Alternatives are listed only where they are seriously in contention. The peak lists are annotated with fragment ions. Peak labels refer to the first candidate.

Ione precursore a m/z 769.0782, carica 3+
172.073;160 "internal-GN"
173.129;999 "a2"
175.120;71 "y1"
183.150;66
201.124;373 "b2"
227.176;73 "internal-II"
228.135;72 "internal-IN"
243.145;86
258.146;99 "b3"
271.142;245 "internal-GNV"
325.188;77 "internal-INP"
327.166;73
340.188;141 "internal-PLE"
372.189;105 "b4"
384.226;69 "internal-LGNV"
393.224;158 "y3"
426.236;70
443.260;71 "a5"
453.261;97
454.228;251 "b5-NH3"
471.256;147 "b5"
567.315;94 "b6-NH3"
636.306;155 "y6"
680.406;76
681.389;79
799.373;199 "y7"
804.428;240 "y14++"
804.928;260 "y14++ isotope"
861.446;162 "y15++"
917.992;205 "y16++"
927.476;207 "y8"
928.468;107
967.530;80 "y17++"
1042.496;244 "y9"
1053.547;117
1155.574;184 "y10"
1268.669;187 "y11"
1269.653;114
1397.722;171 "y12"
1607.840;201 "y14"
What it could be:
- SLGNVINPLEIIDKYGADAFR - 99%
Chemical formula: C104H165N27O32
Error: +0.6 ppm
Bonds covered: 15 of 20
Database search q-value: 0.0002
Source protein: methionine--tRNA ligase (PF3D7_1034900, Q8IJ60)
Protein's organism: Plasmodium falciparum
Order not fixed by the main ion series: S1-L2, P8-L9, G16-D18, A19-F20

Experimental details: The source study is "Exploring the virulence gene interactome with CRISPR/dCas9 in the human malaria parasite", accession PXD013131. Sample source (organism): Plasmodium falciparum 3D7. The sample: strain: 3D7. The enzyme used for digestion was trypsin. These are HCD spectra acquired on Q Exactive HF-X.